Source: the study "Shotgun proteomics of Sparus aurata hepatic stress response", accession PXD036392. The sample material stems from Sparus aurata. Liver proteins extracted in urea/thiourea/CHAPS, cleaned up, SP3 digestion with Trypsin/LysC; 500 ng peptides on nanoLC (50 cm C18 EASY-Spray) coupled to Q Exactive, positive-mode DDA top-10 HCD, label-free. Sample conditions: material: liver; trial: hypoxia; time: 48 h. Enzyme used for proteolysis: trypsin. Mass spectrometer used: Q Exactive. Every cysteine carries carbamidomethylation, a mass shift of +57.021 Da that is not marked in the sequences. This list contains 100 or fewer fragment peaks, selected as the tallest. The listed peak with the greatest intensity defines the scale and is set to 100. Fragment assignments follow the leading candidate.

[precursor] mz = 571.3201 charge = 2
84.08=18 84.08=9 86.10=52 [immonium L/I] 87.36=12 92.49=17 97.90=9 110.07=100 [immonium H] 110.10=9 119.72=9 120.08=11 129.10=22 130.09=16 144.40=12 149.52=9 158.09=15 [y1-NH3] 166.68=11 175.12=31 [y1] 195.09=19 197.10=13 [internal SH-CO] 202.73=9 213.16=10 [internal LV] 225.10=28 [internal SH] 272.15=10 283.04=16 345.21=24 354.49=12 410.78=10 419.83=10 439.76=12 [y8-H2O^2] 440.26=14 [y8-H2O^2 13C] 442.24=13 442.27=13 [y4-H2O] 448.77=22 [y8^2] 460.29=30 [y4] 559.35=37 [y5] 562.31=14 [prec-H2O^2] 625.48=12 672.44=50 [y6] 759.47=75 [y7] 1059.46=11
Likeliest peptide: TGSHSLVTALR (0.99)
Elemental formula: C48H84N16O16
Precursor error: +0.5 ppm
Matched intensity: 62%
Bonds covered: 6 of 10
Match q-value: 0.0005
Taxon: Sparus aurata
Neutral mass: 1140.626 Da